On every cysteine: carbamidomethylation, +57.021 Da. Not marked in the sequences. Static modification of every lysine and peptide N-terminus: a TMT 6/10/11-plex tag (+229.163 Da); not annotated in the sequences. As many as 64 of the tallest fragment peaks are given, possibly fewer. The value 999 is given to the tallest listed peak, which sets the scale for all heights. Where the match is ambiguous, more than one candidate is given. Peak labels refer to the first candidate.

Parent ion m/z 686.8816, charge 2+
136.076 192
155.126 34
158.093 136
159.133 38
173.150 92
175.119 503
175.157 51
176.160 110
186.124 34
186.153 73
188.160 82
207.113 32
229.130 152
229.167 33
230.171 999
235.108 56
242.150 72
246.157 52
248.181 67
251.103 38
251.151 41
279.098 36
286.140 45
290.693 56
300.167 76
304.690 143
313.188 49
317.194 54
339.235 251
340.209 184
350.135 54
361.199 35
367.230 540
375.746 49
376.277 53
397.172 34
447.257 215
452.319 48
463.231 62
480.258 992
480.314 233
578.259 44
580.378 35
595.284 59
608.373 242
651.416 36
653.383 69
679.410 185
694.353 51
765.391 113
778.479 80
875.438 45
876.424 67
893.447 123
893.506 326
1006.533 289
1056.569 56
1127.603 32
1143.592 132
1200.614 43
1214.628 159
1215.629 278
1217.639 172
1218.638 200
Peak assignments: 175.119 y(1)+, 246.157 y(2)+, 317.194 y(3)+, 480.258 y(4)+, 595.284 y(5)+, 694.353 y(6)+, 765.391 y(7)+, 893.447 y(8)+, 1006.533 y(9)+, 367.230 b(1)+, 480.314 b(2)+, 608.373 b(3)+, 679.410 b(4)+, 778.479 b(5)+, 893.506 b(6)+, 447.257 b(6)++, 1056.569 b(7)+, 1127.603 b(8)+, 158.093 y(1)-NH3+, 229.130 y(2)-NH3+, 300.167 y(3)-NH3+, 463.231 y(4)-NH3+, 578.259 y(5)-NH3+, 875.438 y(8)-H2O+, 876.424 y(8)-NH3+, 339.235 a(1)+, 452.319 a(2)+, 580.378 a(3)+, 651.416 a(4)+, 207.113 int. YA-CO, 235.108 int. YA, 242.150 int. LQ, 251.103 int. DY-CO, 279.098 int. DY, 286.140 int. AVD, 313.188 int. LQA, 350.135 int. DYA, 136.076 Imm-Y, 230.171 intact tag
Top hit: HLQAVDYAAR
Chance of being right: 99%
Monoisotopic mass: 1371.7462 Da
Error: +1.8 ppm
Explained intensity: 75%
Bond coverage: 9 of 9
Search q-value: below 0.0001
Organism: Mus musculus
Measured neutral mass: 1371.749 Da
Residues the ladder does not order: none

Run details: Sample organism: Mus musculus. Mouse model of Parkinson disease expressing A53T alpha-synuclein was compared with the same model carrying a mild mitochondrial protein import clogger (Ant1 mutant). Detergent-insoluble fractions of spinal cord were analysed by TMT proteomics to find co-aggregating mitochondrial proteins. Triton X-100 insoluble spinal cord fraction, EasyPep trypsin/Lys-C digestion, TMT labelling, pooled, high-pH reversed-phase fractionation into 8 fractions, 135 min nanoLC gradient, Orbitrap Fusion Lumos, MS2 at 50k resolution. Sample details: material: spinal cord, Triton X-100 insoluble fraction; extract: 0.5% Triton X-100 insoluble fraction. Digestion: trypsin. MS used: Orbitrap Fusion Lumos.